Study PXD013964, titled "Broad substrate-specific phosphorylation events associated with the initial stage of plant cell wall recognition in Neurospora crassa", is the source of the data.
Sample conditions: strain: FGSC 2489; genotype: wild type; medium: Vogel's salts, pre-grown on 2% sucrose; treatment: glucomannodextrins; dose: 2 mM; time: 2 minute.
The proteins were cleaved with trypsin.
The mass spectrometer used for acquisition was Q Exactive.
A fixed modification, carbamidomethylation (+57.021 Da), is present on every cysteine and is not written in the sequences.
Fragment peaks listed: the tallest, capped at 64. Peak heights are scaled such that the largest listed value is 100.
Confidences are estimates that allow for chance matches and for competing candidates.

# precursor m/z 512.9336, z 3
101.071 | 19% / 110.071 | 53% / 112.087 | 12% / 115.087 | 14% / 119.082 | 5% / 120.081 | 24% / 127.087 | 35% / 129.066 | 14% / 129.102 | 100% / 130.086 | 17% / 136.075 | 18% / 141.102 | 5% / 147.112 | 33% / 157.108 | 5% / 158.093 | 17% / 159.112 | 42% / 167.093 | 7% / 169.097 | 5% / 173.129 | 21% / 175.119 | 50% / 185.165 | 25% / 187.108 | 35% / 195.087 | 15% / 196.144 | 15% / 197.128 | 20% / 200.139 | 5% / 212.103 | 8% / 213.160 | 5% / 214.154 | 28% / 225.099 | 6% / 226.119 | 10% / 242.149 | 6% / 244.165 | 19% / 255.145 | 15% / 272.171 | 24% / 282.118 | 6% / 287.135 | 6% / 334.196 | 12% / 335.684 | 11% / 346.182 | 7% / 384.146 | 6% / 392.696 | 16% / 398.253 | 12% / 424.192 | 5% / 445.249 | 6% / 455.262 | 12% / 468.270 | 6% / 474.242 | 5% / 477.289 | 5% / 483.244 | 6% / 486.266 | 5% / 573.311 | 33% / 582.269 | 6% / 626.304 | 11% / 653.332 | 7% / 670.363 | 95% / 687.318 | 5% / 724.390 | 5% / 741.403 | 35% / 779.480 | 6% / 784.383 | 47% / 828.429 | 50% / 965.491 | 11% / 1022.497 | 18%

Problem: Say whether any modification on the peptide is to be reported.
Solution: Negative.

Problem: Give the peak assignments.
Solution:
175.119 y1 +R
346.182 y3 +NG
445.249 y4 +V
573.311 y6 +GA
670.363 y7 +P
335.684 y7 2+
741.403 y8 +A
828.429 y9 +S
965.491 y10 +H
483.244 y10 2+
1022.497 y11 +G
626.304 y13 2+ +TQ
187.108 b2 +VS
653.332 b14 2+
157.108 y1-H2O
158.093 y1-NH3
169.097 b2-H2O
474.242 b10-NH3 2+
159.112 a2
129.066 internal-GA
167.093 internal-GH-CO
195.087 internal-GH
225.099 internal-HS
226.119 internal-APG
282.118 internal-GHS
287.135 internal-TQG
424.192 internal-TQGH
101.071 imm Q
110.071 imm H
112.087 imm R-NH3

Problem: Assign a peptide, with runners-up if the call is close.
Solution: VSVTQGHSAPGAVNGR, probability 99%